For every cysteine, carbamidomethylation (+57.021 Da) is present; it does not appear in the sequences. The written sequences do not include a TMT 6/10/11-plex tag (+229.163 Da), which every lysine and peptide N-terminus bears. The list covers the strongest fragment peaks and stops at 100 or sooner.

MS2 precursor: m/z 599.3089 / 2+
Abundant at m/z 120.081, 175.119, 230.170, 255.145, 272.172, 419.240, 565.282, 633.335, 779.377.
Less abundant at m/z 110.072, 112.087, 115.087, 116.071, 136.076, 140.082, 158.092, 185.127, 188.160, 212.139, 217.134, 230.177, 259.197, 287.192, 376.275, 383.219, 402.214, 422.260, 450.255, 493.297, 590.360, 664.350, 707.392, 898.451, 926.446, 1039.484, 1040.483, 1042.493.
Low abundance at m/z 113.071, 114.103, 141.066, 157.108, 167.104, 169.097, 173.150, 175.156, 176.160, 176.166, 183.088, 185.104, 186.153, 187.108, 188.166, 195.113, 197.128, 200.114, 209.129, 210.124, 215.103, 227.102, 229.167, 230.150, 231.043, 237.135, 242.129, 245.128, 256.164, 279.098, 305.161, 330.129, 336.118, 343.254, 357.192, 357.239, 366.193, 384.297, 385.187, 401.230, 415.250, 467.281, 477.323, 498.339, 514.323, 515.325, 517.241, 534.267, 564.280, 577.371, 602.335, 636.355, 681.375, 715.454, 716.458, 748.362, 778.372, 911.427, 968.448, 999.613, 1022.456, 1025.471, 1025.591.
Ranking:
* GYDVDFPR - very high, 99%
Mods: only the fixed ones; Chemical formula: C52[13C]4H81N12[15N]O16; Calculated mass: 1196.6029 Da; Error: +0.3 ppm; Explained intensity: 70%; Bond coverage: 7 of 7; Order not fixed by the main ion series: none
Fragment annotation: 112.087 [imm R-NH3] | 120.081 [imm F] | 136.076 [imm Y] | 157.108 [y1-H2O] | 158.092 [y1-NH3] | 175.119 [y1] | 187.108 [internal DV-CO] | 215.103 [internal DV] | 217.134 [internal FP-CO] | 230.170 [cleaved tag] | 245.128 [internal FP] | 255.145 [y2-NH3] | 259.197 [a1] | 272.172 [y2] | 279.098 [internal YD] | 287.192 [b1] | 330.129 [internal DVD] | 401.230 [y3-H2O] | 402.214 [y3-NH3] | 419.240 [y3] | 422.260 [a2] | 450.255 [b2] | 517.241 [y4-NH3] | 534.267 [y4] | 565.282 [b3] | 633.335 [y5] | 636.355 [a4] | 664.350 [b4] | 748.362 [y6] | 779.377 [b5] | 898.451 [a6] | 911.427 [y7] | 926.446 [b6]

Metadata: Organism: Homo sapiens. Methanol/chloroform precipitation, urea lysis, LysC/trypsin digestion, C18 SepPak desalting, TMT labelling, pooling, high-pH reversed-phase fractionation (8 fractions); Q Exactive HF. Protease used: trypsin. Recorded with HCD fragmentation (instrument: Q Exactive HF).